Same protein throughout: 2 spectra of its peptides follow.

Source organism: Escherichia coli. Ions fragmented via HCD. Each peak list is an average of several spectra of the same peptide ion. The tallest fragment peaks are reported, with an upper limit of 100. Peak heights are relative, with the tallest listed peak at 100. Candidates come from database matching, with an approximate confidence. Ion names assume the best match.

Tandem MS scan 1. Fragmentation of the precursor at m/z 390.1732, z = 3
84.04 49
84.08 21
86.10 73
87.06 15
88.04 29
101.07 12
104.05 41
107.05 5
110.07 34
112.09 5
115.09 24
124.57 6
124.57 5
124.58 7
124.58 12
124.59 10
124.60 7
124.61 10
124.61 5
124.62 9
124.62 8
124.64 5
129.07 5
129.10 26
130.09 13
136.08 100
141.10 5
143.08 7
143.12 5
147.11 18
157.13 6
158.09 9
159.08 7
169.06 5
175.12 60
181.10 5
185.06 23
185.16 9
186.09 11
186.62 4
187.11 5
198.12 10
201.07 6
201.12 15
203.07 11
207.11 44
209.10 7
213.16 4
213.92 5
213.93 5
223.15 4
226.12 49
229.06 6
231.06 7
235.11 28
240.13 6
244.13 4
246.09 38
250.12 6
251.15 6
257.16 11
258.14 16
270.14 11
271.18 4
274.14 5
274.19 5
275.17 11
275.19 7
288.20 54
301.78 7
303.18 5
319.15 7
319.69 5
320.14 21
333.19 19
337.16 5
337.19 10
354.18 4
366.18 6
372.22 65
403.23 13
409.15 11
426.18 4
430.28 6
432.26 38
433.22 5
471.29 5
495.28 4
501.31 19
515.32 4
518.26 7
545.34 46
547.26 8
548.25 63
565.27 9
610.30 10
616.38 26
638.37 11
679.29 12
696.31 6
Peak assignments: Imm-Q-NH3 = 84.04 | Imm-L/I = 86.10 | Imm-N = 87.06 | Imm-D = 88.04 | Imm-Q = 101.07 | Imm-M = 104.05 | Imm-R-NH3 = 112.09 | Imm-Y = 136.08 | y1-NH3 = 158.09 | y1 = 175.12 | b2-NH3 = 229.06 | b2 = 246.09 | y2-NH3 = 271.18 | y2 = 288.20 | y3 = 403.23 | b3 = 409.15 | y4 = 518.26
Peptide matches:
#1 MNYQNDDLR | 99%

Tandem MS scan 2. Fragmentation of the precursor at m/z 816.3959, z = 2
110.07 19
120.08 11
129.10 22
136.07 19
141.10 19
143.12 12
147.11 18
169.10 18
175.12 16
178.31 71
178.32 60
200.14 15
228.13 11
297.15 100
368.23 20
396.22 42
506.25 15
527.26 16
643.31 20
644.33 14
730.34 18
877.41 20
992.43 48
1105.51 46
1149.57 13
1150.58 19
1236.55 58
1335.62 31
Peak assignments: Imm-H = 110.07 | Imm-F = 120.08 | y1-H2O = 129.10 | a2 = 141.10 | y1 = 147.11 | b2 = 169.10 | int(QV-CO) = 200.14 | int(QV) = 228.13 | b3 = 297.15 | a4 = 368.23 | b4 = 396.22 | y5 = 506.25 | b5 = 527.26 | y6 = 643.31 | y7 = 730.34 | y8 = 877.41 | y9 = 992.43 | y10 = 1105.51 | y11 = 1236.55 | y12 = 1335.62
Peptide matches:
#1 PAQVMIDFSHANSSK | 99%

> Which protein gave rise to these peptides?
Phospho-2-dehydro-3-deoxyheptonate aldolase, Phe-sensitive (aroG, P0AB91).

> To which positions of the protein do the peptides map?
MNYQNDDLR (1-9), PAQVMIDFSHANSSK (259-273).

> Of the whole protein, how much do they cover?
They cover 24 of 350 residues (7%).